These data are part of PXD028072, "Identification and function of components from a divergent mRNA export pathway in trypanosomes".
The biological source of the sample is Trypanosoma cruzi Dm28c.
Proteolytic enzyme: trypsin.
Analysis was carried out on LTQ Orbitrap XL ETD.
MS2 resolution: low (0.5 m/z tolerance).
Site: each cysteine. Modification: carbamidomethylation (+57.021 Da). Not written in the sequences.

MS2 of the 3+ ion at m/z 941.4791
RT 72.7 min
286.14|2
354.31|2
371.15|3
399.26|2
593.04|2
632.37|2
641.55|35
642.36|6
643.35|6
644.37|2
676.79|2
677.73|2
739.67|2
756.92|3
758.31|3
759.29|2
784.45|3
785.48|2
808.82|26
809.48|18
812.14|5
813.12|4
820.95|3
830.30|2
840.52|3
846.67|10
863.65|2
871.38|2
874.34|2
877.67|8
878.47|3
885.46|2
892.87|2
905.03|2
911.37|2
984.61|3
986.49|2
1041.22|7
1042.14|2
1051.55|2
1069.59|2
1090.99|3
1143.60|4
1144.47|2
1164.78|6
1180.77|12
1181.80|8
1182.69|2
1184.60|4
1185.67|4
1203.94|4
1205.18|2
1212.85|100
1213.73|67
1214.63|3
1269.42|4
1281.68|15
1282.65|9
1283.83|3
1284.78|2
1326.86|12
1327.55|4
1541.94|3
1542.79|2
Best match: GLDLPM[Oxidation]VDLVIQCAPPTDIDAFIHR
Reliability: near certain
Modified residues: oxidation on M6
Elemental formula: C125H200N32O38S2
Backbone bonds with an ion: 13 of 24
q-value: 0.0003
From protein: RNA helicase (TCDM_07268, V5BEY7)
Position in protein: 368-392
Organism: Trypanosoma cruzi
Order taken from the database: G1-L2, P5-V7, D8-V10, P16-T17, D20-R25
Fragment matches:
286.14|2 <b3>
354.31|2 <n/a>
371.15|3 <n/a>
399.26|2 <b4>
593.04|2 <y10^2+>
632.37|2 <n/a>
641.55|35 <y11^2+>
642.36|6 <n/a>
643.35|6 <n/a>
644.37|2 <n/a>
676.79|2 <y12^2+>
677.73|2 <n/a>
739.67|2 <n/a>
756.92|3 <y13^2+>
758.31|3 <y6>
759.29|2 <n/a>
784.45|3 <n/a>
785.48|2 <n/a>
808.82|26 <y21^3+>
809.48|18 <n/a>
812.14|5 <n/a>
813.12|4 <n/a>
820.95|3 <y14^2+>
830.30|2 <n/a>
840.52|3 <n/a>
846.67|10 <y22^3+>
863.65|2 <n/a>
871.38|2 <y7>
874.34|2 <n/a>
877.67|8 <y15^2+>
878.47|3 <n/a>
885.46|2 <n/a>
892.87|2 <n/a>
905.03|2 <n/a>
911.37|2 <n/a>
984.61|3 <n/a>
986.49|2 <y8>
1041.22|7 <y18^2+>
1042.14|2 <n/a>
1051.55|2 <b10-H2O>
1069.59|2 <n/a>
1090.99|3 <n/a>
1143.60|4 <n/a>
1144.47|2 <n/a>
1164.78|6 <n/a>
1180.77|12 <n/a>
1181.80|8 <n/a>
1182.69|2 <n/a>
1184.60|4 <y10>
1185.67|4 <y10 isotope>
1203.94|4 <n/a>
1205.18|2 <n/a>
1212.85|100 <y21^2+>
1213.73|67 <n/a>
1214.63|3 <n/a>
1269.42|4 <y22^2+>
1281.68|15 <y11>
1282.65|9 <y11 isotope>
1283.83|3 <n/a>
1284.78|2 <n/a>
1326.86|12 <y23^2+>
1327.55|4 <n/a>
1541.94|3 <b14>
1542.79|2 <b14 isotope>